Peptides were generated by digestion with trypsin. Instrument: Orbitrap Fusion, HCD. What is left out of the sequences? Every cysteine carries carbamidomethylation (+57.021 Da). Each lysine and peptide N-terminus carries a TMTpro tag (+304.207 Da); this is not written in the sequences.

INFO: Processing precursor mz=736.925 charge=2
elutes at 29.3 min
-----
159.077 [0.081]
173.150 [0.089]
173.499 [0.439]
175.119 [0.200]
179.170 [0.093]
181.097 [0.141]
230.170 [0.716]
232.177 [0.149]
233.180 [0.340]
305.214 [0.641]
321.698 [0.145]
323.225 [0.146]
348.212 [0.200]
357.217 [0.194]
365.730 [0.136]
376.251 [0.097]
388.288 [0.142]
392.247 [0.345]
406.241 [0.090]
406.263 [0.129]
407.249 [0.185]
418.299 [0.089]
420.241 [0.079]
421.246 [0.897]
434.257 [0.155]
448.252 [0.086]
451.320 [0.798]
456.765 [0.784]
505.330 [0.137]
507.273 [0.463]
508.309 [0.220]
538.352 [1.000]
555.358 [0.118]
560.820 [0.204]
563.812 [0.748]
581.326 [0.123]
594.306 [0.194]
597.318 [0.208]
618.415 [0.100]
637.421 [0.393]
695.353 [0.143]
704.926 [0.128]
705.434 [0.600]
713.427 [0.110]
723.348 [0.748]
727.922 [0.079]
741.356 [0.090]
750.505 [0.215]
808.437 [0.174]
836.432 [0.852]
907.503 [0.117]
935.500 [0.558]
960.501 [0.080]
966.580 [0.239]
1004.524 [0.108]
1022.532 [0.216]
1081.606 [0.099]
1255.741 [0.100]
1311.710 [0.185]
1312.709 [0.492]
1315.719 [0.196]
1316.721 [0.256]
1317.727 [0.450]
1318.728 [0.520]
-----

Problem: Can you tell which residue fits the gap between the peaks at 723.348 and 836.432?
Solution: They sit 113.084 apart, and that matches leucine or isoleucine (L/I) (residue mass 113.084).

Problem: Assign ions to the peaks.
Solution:
* 451.320 = y1 +K
* 538.352 = y2 +S
* 637.421 = y3 +V
* 750.505 = y4 +L
* 966.580 = y6 +SE
* 1081.606 = y7 +D
* 392.247 = b1 +S
* 507.273 = b2 +D
* 594.306 = b3 +S
* 723.348 = b4 +E
* 836.432 = b5 +L
* 935.500 = b6 +V
* 1022.532 = b7 +S
* 1004.524 = b7-18
* 695.353 = a4
* 808.437 = a5
* 907.503 = a6
* 727.922 = precursor-18^2
* 305.214 = tag ion

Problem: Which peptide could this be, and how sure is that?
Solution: {"SDSELVSK": "99%"}

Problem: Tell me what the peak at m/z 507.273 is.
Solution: Ion b2 is the peak at m/z 507.273: the first 2 residues (SD), charge 1+.

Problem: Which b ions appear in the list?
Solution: b1, b2, b3, b4, b5, b6 and b7.

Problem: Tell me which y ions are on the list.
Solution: y1, y2, y3, y4, y6 and y7.